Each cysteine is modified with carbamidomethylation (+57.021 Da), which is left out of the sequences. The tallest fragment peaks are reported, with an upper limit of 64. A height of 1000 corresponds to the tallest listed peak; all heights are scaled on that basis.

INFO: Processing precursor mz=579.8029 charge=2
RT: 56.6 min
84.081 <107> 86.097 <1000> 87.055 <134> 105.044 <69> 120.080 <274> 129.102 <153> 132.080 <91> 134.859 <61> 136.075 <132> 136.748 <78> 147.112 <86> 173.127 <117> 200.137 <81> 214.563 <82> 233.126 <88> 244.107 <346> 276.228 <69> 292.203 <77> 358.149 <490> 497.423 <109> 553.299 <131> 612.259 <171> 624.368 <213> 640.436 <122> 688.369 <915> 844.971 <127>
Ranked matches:
- GWNLPPLM(ox)SK [probable]
Mods: oxidation on M8
Calculated mass: 1157.5903 Da
Share of listed intensity explained: 65%
Cleavages seen: 4 of 9
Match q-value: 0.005
Residues whose order the peaks leave open: G1-W2, P5-S9
What each peak is:
147.112: y1
688.369: y6
244.107: b2
358.149: b3
129.102: y1-H2O
624.368: y6-CH4SO
84.081: immonium K-NH3
86.097: immonium L/I
87.055: immonium N

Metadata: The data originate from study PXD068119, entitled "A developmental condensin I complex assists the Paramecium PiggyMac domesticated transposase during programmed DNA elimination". Species sampled: Paramecium tetraurelia. Enzyme: trypsin. Spectra were acquired on timsTOF Pro 2.